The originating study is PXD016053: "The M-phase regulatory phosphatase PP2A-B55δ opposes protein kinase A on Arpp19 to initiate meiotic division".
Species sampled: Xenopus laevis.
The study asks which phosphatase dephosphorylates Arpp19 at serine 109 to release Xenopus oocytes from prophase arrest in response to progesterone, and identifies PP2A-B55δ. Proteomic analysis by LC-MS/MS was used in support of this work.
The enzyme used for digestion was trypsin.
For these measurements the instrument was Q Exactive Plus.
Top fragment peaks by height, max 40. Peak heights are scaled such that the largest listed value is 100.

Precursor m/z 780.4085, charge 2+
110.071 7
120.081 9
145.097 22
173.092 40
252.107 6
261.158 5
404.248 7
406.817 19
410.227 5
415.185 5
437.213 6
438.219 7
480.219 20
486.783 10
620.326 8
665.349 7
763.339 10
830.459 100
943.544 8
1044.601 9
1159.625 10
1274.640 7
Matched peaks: 404.248 y4, 620.326 y6 +SE, 830.459 y8 +PL, 943.544 y9 +L, 1044.601 y10 +T, 1159.625 y11 +D, 1274.640 y12 +D, 173.092 b2 +TA, 145.097 a2, 415.185 int. ALDD
Best candidate: TALDDTLPLSESGIK
Conf.: 0.99
Mods: none
Intensity explained: 66%
Backbone bonds with an ion: 8 of 14
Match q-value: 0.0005